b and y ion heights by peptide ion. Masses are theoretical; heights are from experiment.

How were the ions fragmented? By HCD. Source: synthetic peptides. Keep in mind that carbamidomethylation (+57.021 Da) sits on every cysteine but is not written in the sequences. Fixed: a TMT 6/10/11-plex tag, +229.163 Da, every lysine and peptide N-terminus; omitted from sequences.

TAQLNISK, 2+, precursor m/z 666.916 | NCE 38
1002.615[330] y7
957.557[130] b7
931.577[220] y6
870.525[280] b6
803.519[430] y5
757.441[639] b5
690.435[649] y4
643.398[450] b4
576.392[370] y3
530.314[899] b3
463.308[999] y2
402.255[440] b2
376.276[659] y1
331.218[679] b1

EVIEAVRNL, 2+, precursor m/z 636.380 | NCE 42
913.547[220] y8
870.513[170] b6
814.478[140] y7
771.445[799] b5
701.394[380] y6
700.408[999] b4
572.352[420] y5
571.365[490] b3
570.832[70] b8 2+
513.811[230] b7 2+
501.314[50] y4
458.281[649] b2
457.277[30] y8 2+
402.246[100] y3
359.213[759] b1
246.145[90] y2
132.102[20] y1

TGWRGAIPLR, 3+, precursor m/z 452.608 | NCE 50
858.478[10] b6
787.441[100] b5
626.398[120] y6
591.353[70] b9 2+
574.319[100] b3
569.377[20] y5
513.304[60] y9 2+
498.340[20] y4
429.743[90] b6 2+
394.224[110] b5 2+
388.239[270] b2
385.256[210] y3
365.714[80] b4 2+
331.218[210] b1
288.203[80] y2
193.132[20] y3 2+
175.119[999] y1

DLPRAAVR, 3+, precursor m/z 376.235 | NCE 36
853.509[10] b6
669.415[30] y6
572.363[150] y5
555.334[210] b3
476.793[60] b7 2+
458.281[649] b2
427.258[260] b6 2+
416.262[519] y4
391.753[889] y7 2+
356.221[210] b4 2+
345.197[999] b1
335.211[210] y6 2+
286.685[20] y5 2+
274.187[90] y2
175.119[659] y1

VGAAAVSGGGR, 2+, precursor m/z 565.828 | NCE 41
899.515[90] b9
842.493[40] b8
802.417[999] y10
745.395[150] y9
698.440[300] b6
674.358[170] y8
603.321[130] y7
599.371[889] b5
532.284[90] y6
528.334[490] b4
457.297[270] b3
433.215[140] y5
386.260[170] b2
346.183[90] y4
329.239[260] b1
289.162[30] y3
232.140[30] y2
175.119[300] y1

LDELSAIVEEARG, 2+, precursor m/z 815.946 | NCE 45
1288.638[100] y12
1173.611[220] y11
1070.630[80] b8
1044.568[130] y10
971.561[270] b7
931.484[90] y9
858.477[749] b6
844.452[90] y8
787.440[629] b5
773.415[80] y7
700.408[300] b4
660.331[70] y6
587.324[749] b3
561.263[90] y5
458.281[999] b2
432.220[410] y4
343.254[460] b1
303.178[989] y3
232.140[80] y2

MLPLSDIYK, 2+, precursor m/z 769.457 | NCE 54
886.491[20] b6
652.423[30] y3
571.348[10] b3
539.339[90] y2
474.295[190] b2
384.229[20] y4 2+
376.276[170] y1
361.211[999] b1